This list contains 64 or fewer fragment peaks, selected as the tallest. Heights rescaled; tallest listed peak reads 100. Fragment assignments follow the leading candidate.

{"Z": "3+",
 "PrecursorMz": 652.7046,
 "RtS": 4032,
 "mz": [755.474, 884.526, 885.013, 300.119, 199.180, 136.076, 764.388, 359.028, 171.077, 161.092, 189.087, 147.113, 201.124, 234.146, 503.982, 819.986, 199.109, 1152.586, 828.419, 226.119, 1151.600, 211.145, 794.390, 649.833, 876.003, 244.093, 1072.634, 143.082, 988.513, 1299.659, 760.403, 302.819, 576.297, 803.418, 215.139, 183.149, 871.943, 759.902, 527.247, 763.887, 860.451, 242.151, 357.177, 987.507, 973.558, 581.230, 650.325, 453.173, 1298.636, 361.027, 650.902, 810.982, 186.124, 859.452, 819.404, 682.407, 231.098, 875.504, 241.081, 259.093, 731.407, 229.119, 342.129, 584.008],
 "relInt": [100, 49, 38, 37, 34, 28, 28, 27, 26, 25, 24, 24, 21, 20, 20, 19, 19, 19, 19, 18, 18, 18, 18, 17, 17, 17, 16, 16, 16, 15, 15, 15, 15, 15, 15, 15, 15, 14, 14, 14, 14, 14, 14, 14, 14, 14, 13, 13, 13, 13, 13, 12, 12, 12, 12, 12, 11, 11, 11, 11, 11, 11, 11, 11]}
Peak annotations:
147.11 → y1 +K
234.15 → y2 +S
973.56 → y8
1072.63 → y9 +V
755.47 → y13 2+
819.99 → y14 2+ +E
884.53 → y15 2+ +E
189.09 → b2 +ST
810.98 → y14-H2O 2+
875.50 → y15-H2O 2+
876.00 → y15-NH3 2+
171.08 → b2-H2O
300.12 → b3-H2O
161.09 → a2
First choice: STEEPIVKVVERELISK - 90%
Monoisotopic mass: 1955.0939 Da; Error: -1.0 ppm; Matched intensity: 33%; Cleavages seen: 7 of 16; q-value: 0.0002; Measured neutral mass: 1955.092 Da; Order not shown by the fragments: S1-T2, P5-K8, V10-I15

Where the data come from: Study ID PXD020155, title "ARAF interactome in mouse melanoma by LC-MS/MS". Biological source: Mus musculus. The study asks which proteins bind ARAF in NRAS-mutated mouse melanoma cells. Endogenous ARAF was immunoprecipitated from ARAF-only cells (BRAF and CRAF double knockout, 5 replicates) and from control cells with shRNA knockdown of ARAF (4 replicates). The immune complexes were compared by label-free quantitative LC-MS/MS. Sample details: strain: NRAS-mutated mouse melanoma cells; material: cultured melanoma cells; medium: HAM F-12 with 10% fetal bovine serum; extract: anti-ARAF immunoprecipitation, on-bead tryptic digest. Peptides were produced with trypsin as the protease. These are HCD spectra acquired on Q Exactive HF-X.